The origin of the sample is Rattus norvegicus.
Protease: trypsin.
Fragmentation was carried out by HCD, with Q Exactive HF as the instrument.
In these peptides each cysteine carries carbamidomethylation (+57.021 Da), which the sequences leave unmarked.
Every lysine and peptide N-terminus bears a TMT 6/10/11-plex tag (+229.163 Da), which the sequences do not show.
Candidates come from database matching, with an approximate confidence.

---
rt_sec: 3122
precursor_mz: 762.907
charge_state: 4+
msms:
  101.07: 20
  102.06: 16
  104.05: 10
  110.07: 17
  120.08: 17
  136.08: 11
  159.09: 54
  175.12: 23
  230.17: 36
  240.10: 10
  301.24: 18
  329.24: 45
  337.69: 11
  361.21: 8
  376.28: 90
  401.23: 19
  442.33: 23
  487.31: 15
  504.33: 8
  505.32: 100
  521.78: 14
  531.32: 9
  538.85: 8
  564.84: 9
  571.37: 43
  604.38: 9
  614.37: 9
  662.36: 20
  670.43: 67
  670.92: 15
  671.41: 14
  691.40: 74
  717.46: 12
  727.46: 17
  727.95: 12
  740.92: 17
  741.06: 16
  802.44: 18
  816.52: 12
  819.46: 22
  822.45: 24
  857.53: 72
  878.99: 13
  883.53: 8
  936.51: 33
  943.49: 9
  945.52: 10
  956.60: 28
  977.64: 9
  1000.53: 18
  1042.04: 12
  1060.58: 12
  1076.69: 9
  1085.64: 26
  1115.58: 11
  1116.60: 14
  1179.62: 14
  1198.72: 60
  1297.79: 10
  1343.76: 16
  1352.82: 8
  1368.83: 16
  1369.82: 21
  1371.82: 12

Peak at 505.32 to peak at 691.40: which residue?
The residue matching the gap of 186.08 is tryptophan (W), residue mass 186.08.

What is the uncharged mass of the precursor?
3047.599 Da, calculated as (m/z − 1.00728) × 4.

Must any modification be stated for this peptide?
No, nothing to report.

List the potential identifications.
MIGMTPTVIAVHYLDQTEQWEK
Confidence: 0.99
Alternatives: none in contention

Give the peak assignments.
376.28 = y1, 505.32 = y2, 691.40 = y3, 819.46 = y4, 361.21 = b1, 531.32 = b3, 662.36 = b4, 1060.58 = b8, 1343.76 = b11, 740.92 = b12++, 822.45 = b13++, 878.99 = b14++, 936.51 = b15++, 1000.53 = b16++, 1115.58 = b18++, 1179.62 = b19++, 487.31 = y2-H2O, 337.69 = y3-NH3++, 802.44 = y4-NH3, 401.23 = y4-H2O++, 943.49 = b7-H2O, 1042.04 = b17-H2O++, 101.07 = imm Q, 102.06 = imm E, 104.05 = imm M, 110.07 = imm H, 136.08 = imm Y, 159.09 = imm W, 230.17 = cleaved tag